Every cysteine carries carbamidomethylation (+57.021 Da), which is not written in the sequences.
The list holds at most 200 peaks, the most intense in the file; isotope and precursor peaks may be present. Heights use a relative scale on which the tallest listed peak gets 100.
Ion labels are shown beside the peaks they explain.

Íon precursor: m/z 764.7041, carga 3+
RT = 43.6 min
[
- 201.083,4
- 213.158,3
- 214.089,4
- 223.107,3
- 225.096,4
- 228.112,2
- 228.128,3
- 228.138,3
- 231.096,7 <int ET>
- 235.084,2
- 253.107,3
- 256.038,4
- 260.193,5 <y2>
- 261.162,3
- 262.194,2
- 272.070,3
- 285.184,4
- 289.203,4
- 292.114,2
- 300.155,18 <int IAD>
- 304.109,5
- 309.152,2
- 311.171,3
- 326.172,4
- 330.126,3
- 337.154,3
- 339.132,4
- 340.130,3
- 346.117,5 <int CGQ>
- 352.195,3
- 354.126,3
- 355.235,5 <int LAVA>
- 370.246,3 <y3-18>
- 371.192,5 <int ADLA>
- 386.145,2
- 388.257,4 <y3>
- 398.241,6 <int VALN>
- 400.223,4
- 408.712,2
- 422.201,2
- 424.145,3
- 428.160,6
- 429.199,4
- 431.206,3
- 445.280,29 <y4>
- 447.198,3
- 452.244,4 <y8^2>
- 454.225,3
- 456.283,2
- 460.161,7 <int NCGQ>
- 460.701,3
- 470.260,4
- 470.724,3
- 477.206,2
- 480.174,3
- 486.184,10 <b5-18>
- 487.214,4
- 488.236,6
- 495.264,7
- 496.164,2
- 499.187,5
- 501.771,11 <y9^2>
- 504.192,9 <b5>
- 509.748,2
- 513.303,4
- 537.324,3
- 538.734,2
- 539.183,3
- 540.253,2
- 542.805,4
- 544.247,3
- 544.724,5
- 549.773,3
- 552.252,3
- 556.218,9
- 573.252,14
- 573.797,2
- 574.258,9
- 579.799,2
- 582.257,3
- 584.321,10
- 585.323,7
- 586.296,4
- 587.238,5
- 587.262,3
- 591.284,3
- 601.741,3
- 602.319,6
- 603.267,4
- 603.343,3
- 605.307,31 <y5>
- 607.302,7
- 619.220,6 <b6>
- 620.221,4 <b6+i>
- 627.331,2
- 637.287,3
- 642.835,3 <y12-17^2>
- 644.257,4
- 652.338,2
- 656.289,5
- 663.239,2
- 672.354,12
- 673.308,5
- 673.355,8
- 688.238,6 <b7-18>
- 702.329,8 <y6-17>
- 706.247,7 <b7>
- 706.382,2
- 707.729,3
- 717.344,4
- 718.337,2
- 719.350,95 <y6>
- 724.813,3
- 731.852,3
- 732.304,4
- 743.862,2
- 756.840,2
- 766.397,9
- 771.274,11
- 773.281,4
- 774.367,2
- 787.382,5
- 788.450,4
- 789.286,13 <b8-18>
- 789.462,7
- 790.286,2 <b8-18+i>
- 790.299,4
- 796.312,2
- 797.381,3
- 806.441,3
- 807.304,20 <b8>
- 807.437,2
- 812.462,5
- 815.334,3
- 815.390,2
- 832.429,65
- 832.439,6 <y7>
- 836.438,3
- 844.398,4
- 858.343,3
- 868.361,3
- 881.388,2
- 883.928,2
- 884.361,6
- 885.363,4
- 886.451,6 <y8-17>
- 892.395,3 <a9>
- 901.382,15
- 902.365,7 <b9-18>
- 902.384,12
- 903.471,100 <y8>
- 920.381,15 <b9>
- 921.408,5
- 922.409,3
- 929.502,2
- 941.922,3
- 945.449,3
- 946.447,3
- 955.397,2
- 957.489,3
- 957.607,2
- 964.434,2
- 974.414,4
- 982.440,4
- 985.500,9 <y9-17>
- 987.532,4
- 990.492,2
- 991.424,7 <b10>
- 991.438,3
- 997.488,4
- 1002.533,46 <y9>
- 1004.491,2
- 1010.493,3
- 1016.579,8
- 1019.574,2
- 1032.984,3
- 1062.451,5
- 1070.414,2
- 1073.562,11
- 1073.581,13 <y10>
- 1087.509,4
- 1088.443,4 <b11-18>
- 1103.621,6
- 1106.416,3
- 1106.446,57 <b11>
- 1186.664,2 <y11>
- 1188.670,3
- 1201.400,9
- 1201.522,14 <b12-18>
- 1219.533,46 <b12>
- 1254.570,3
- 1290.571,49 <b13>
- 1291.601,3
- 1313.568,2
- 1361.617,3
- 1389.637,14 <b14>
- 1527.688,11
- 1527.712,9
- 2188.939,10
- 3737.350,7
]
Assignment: SGETEDSTIADLAVALNCGQIK (confident)
Molecular formula: C94H158N26O38S
Calculated mass: 2291.0951 Da
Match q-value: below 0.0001
Taxon: Caulobacter vibrioides
Precursor neutral mass: 2291.090 Da

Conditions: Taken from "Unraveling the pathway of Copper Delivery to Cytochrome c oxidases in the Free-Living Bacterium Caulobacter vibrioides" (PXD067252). Biological source: Caulobacter vibrioides NA1000. Sample conditions: strain: NA1000; material: whole cells. Enzyme used for proteolysis: trypsin. The peptides were measured on timsTOF Pro.